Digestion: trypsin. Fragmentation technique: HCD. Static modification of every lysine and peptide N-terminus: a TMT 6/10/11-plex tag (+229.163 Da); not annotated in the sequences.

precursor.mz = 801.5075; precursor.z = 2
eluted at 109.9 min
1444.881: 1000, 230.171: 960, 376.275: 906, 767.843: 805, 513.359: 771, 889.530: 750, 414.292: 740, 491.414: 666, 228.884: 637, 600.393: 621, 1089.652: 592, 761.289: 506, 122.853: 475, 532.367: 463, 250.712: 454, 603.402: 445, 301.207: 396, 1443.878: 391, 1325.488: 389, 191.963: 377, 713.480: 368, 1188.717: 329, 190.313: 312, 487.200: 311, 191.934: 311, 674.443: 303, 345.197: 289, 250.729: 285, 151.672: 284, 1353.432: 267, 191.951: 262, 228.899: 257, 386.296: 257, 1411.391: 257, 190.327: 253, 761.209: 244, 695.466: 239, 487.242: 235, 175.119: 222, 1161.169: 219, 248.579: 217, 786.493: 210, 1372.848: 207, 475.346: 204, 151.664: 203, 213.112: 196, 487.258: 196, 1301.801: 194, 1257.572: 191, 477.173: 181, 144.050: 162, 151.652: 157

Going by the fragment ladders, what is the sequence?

For precursor m/z 801.5075 and charge 2+: neutral mass 1601.000 Da.

The y ions, taken from the C-terminus, build up from water plus a proton (19.018):
y1 376.275: +357.257 = K(+229.16)
y2 475.346: +99.071 = V
y3 532.367: +57.021 = G
y4 603.402: +71.035 = A
y5 674.443: +71.041 = A
y7 889.530: +215.087 = a gap, perhaps N + T, or Q + S
y9 1089.652: +200.122 = a gap, perhaps L/I + S, or T + V
y10 1188.717: +99.065 = V
y11 1301.801: +113.084 = L/I
Last y ion to MH+: 300.21 = A with the terminal +229.16

b series | from N-terminus | start H+ (1.007):
b1 301.207: +300.200 = A with the terminal +229.16
b2 414.292: +113.085 = L/I
b3 513.359: +99.067 = V
b4 600.393: +87.034 = S
b5 713.480: +113.087 = L/I

These singly charged ions give only part of the sequence: ALVSL<gap 215.087>AAGVK. Any L could be I.

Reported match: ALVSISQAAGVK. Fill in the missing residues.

215.087 Da is SQ, whose residues add up to 215.091.
Total: 1600.992 Da calculated, 1601.000 Da from the precursor.

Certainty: secure
Fragment assignments:
m/z 230.171: whole tag
m/z 301.207: b1
m/z 376.275: y1
m/z 386.296: a2
m/z 414.292: b2
m/z 475.346: y2
m/z 513.359: b3
m/z 532.367: y3
m/z 600.393: b4
m/z 603.402: y4
m/z 674.443: y5
m/z 695.466: b5-H2O
m/z 713.480: b5
m/z 889.530: y7
m/z 1089.652: y9
m/z 1188.717: y10
m/z 1301.801: y11